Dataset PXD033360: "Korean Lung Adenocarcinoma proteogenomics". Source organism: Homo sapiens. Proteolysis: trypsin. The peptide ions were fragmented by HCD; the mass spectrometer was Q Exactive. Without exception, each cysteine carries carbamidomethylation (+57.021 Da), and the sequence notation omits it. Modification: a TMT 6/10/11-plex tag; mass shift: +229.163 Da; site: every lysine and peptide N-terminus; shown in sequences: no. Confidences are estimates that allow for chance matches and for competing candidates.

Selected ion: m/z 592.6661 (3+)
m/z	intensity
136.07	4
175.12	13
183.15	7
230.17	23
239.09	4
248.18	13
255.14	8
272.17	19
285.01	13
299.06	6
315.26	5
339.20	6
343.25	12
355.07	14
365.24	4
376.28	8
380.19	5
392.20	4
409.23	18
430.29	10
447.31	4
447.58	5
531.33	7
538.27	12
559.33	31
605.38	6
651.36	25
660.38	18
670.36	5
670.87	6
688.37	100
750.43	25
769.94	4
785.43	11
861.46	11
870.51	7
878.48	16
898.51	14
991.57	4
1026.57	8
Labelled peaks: 175.12 (y1+ +R); 272.17 (y2+ +P); 409.23 (y3+ +H); 538.27 (y4+ +E); 651.36 (y5+ +L); 750.43 (y6+ +V); 878.48 (y7+ +Q); 991.57 (y8+ +L); 343.25 (b1+ +L); 430.29 (b2+ +S); 559.33 (b3+ +E); 688.37 (b4+ +E); 785.43 (b5+ +P); 898.51 (b6+ +L); 1026.57 (b7+ +Q); 255.14 (y2-NH3+); 392.20 (y3-NH3+); 861.46 (y7-NH3+); 670.36 (b4-H2O+); 315.26 (a1+); 531.33 (a3+); 660.38 (a4+); 870.51 (a6+); 339.20 (internal-PLQ); 380.19 (internal-LEH); 230.17 (whole tag)
Interpretation: LSEEPLQVLEHPR [very high]
Molecular formula: C76[13C]4H131N20[15N]O24
Theoretical neutral mass: 1774.9780 Da
Intensity explained: 81%
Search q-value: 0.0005
Organism: Homo sapiens
Order not fixed by the main ion series: none